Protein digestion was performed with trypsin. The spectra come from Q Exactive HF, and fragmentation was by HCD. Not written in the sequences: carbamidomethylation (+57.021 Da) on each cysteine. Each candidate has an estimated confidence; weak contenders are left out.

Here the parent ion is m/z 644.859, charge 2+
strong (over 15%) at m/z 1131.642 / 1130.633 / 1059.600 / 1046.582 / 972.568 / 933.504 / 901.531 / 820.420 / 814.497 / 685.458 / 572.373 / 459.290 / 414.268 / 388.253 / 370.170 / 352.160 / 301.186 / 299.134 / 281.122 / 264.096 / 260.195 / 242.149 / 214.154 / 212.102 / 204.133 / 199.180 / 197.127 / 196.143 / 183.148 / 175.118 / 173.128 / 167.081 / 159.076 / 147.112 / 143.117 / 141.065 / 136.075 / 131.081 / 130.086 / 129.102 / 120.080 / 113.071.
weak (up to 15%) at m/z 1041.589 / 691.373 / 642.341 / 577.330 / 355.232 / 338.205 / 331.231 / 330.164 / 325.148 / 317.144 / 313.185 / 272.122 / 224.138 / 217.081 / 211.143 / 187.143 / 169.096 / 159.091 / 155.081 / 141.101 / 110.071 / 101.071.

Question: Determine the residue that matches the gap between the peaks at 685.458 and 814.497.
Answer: The distance between the peaks is 129.039, which fits the residue mass of glutamate (E), 129.043.

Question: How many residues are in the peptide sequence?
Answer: Number of residues: 14.

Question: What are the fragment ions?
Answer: [(901.531, "y9"), (129.102, "y1-H2O"), (212.102, "b3-H2O"), (141.065, "b2-H2O"), (147.112, "y1"), (131.081, "a2"), (459.290, "y5"), (572.373, "y6"), (159.076, "b2"), (972.568, "y10"), (1059.600, "y11"), (685.458, "y7"), (388.253, "y4"), (130.086, "y1-NH3"), (814.497, "y8"), (260.195, "y2"), (299.134, "b4-H2O"), (242.149, "int(LAG)"), (370.170, "b5-H2O"), (1131.642, "y12 isotope"), (1130.633, "y12"), (355.232, "int(ILAG)"), (330.164, "int(SEI)"), (1041.589, "y11-H2O"), (317.144, "b4"), (331.231, "y3"), (217.081, "int(SE)"), (313.185, "int(LAGA)")]

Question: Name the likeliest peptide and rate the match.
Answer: {"GTASASEILAGALK": "confident"}

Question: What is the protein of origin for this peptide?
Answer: Carboxyl-terminal-processing peptidase 2, chloroplastic (CTPA2, O23614, Arabidopsis thaliana), residues 414 to 427 (not unique: other genes encoding it, 2).